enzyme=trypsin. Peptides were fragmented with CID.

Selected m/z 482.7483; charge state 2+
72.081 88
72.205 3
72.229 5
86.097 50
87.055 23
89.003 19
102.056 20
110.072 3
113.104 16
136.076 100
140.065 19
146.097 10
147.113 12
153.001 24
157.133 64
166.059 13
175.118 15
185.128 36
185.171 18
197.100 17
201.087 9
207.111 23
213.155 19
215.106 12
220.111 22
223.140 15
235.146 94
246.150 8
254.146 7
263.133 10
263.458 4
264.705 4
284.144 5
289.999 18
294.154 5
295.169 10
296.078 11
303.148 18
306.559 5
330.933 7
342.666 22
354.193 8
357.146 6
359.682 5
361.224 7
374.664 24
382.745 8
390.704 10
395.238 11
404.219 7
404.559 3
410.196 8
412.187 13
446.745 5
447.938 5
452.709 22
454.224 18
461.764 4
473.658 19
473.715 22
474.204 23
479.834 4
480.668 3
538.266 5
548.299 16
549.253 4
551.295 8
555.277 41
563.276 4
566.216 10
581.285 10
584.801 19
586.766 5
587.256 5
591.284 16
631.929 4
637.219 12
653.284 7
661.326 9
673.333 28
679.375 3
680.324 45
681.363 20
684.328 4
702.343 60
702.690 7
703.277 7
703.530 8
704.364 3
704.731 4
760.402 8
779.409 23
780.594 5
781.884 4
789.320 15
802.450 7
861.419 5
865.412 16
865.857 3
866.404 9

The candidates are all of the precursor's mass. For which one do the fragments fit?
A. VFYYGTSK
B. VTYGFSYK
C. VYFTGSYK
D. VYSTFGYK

C fits best.

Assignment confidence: 90%
Ions assigned:
* 147.11 = y1+
* 454.22 = y4+
* 555.28 = y5+
* 702.34 = y6+
* 865.41 = y7+
* 684.33 = y6-H2O+
* 342.67 = y6-H2O++
* 235.15 = a2+
* 412.19 = int(YFT)
* 72.08 = Imm-V
* 136.08 = Imm-Y